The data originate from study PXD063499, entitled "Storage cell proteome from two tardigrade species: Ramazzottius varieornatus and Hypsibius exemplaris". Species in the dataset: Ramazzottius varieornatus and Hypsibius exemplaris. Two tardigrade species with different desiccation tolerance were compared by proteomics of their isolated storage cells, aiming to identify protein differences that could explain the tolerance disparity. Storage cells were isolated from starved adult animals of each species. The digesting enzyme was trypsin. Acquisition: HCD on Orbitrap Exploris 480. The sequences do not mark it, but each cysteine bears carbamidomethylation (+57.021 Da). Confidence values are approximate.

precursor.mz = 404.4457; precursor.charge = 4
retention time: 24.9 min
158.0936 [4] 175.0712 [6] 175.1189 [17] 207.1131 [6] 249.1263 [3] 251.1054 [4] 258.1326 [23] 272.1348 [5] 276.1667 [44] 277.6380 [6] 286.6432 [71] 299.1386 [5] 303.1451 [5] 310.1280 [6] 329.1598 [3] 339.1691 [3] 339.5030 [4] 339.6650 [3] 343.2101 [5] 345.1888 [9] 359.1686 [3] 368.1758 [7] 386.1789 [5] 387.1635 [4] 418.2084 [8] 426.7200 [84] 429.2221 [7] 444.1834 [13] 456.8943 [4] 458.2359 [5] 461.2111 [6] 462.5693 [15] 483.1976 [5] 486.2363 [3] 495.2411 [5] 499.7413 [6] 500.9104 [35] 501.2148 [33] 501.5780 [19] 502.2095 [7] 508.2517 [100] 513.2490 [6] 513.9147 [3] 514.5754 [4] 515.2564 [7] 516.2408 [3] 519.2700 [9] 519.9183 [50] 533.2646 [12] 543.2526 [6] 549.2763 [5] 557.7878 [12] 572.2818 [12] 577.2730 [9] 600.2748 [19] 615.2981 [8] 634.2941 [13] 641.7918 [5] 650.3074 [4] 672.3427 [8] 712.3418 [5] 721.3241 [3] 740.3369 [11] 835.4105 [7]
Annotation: 175.1189 -> y1 | 276.1667 -> y2 | 533.2646 -> y4 | 345.1888 -> y5++ | 426.7200 -> y6++ | 508.2517 -> y7++ | 339.1691 -> y7+++ | 557.7878 -> y8++ | 615.2981 -> y9++ | 462.5693 -> y10+++ | 500.9104 -> y11+++ | 519.9183 -> y12+++ | 386.1789 -> b4 | 251.1054 -> b5++ | 600.2748 -> b6 | 158.0936 -> y1-NH3 | 515.2564 -> y4-H2O | 516.2408 -> y4-NH3 | 258.1326 -> y4-H2O++ | 672.3427 -> y5-NH3 | 835.4105 -> y6-NH3 | 418.2084 -> y6-NH3++ | 499.7413 -> y7-NH3++ | 549.2763 -> y8-NH3++ | 483.1976 -> b5-H2O | 572.2818 -> a6 | 272.1348 -> internal DR | 329.1598 -> internal GDR | 387.1635 -> internal DRD | 444.1834 -> internal GDRD | 577.2730 -> internal YRQE | 339.5030 -> y7+++ 13C
Best hit: GGDRDVYYRQETR - secure
Chemical formula: C67H103N23O24 | Monoisotopic mass: 1613.7546 Da | Error: -0.6 ppm | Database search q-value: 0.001 | Species: Ramazzottius varieornatus | Observed mass: 1613.754 Da